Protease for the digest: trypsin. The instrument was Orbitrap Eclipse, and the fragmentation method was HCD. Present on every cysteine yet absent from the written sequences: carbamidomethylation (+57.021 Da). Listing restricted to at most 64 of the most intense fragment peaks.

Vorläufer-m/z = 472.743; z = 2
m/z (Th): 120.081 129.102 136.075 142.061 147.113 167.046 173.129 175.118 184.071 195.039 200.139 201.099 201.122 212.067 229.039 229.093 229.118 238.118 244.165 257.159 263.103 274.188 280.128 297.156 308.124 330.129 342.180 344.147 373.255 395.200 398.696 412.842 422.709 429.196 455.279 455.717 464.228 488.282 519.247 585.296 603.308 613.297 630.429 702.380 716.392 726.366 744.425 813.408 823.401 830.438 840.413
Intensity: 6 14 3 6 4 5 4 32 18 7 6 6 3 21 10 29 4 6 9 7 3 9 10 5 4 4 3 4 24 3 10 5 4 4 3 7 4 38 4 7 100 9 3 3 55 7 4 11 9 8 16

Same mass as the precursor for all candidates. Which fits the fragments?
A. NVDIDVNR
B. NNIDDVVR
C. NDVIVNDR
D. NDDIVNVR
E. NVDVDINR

Answer: B, NNIDDVVR. Matched ions (b and y): 2 for A, 9 for B, 2 for C, 3 for D and 2 for E.

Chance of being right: 99%
Peak assignments:
603.308,y5+
716.392,y6+
488.282,y4+
175.118,y1+
229.093,b2+
373.255,y3+
212.067,b2-NH3+
813.408,y7-NH3+
274.188,y2+
830.438,y7+
257.159,y2-NH3+
585.296,y5-H2O+
201.099,a2+
330.129,DDV internal
429.196,DDVV internal
229.118,ID internal
464.228,prec-NH3++
344.147,IDD internal
342.180,b3+
201.122,ID-CO internal